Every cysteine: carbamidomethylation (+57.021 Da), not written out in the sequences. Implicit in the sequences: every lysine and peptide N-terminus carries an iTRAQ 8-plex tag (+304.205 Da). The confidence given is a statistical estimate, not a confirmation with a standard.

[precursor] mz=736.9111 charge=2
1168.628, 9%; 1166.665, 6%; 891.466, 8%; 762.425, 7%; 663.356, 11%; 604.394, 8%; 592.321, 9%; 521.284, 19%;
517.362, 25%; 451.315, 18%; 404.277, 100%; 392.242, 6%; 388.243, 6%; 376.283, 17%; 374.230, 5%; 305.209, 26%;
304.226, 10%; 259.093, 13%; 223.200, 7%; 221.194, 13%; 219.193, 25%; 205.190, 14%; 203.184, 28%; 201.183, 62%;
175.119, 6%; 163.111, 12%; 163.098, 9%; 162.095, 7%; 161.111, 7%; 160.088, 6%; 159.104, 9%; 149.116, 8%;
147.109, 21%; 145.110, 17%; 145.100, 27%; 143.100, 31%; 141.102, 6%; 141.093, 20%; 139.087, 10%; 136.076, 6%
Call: TDAAVEMK
Conf.: 0.90
Formula: C49[13C]14H109N15[15N]2O20S | Calculated mass: 1471.8166 Da | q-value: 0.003 | Source protein: Drebrin (DBN1, Q16643) | Stretches of unproven order: T1-D2
Annotation: intact tag = 305.209 | y1+ = 451.315 | b2+ = 521.284 | b3+ = 592.321 | b4+ = 663.356 | b5+ = 762.425 | b6+ = 891.466

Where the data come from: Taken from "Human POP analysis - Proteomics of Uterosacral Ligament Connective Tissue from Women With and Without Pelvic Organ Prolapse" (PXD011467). Sample source (organism): Homo sapiens. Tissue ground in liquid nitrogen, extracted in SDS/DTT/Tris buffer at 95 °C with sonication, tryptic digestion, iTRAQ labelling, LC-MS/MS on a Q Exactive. Recorded for this sample: material: uterosacral ligament connective tissue. Protease for the digest: trypsin. Run on Q Exactive.